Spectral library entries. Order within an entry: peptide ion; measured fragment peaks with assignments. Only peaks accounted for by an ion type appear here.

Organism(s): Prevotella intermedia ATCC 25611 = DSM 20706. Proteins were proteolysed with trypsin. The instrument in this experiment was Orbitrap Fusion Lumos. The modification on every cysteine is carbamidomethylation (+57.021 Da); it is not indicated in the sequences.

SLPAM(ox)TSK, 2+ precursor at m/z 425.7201
84.0805 8 imm(K-NH3)
86.0961 44 imm(L/I)
129.1020 10 y1-H2O
130.0861 5 y1-NH3
141.1020 3 int(PA-CO)
147.1125 10 y1
169.0969 7 int(PA)
173.1282 100 a2
201.1233 12 b2
234.1444 3 y2
293.6632 20 y6-CH4SO 2+
316.1327 8 int(PAM(ox))
316.6581 2 y6-H2O 2+
325.6623 62 y6 2+
335.1924 5 y3
417.1786 2 int(PAM(ox)T)
418.2290 6 y4-CH4SO
482.2274 6 y4
489.2662 8 y5-CH4SO
504.2128 2 int(PAM(ox)TS)
553.2646 15 y5
586.3185 36 y6-CH4SO
632.3063 4 y6-H2O
650.3165 37 y6
Reliability: almost certain

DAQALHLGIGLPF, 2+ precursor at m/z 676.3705
263.1388 100 y2
636.3098 14 b6
749.3924 20 b7
806.4141 11 b8
919.4977 6 b9
976.5183 27 b10
1089.6007 26 b11
Reliability: almost certain

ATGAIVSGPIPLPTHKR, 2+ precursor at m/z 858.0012
175.1183 11 y1
212.1023 10 b3-H2O
230.1130 13 b3
242.1496 5 int(GAI)
273.1553 14 a4
283.1393 4 b4-H2O
301.1501 45 b4
303.2129 6 y2
343.1965 7 int(TGAI)
355.1971 5 int(SGPI)
386.2390 17 a5
396.2234 10 b5-H2O
414.2340 30 b5
440.2728 3 y3
464.2615 3 int(PTHK)
485.3090 6 a6
495.2924 8 b6-H2O
513.3019 12 b6
558.3351 4 y10 2+
601.8515 9 y11 2+
621.3445 3 y5-NH3
638.3727 31 y5
651.3873 12 y12 2+
657.3561 4 b8
674.3983 3 int(PLPTHK)
707.9299 6 y13 2+
751.4597 3 y6
771.9578 5 y15 2+
772.4590 6 y15 2+ isotope
831.4847 5 y7-NH3
848.5087 74 y7
848.9956 4 precursor-H2O 2+
867.4948 4 b10
961.5869 3 y8
1041.6202 2 y9-NH3
1058.6449 52 y9
1115.6659 64 y10
1184.6917 3 y11-H2O
1185.6777 5 y11-NH3
1202.6984 100 y11
1284.7368 3 y12-NH3
1301.7659 59 y12
1414.8519 10 y13
1540.8772 5 b16
Reliability: almost certain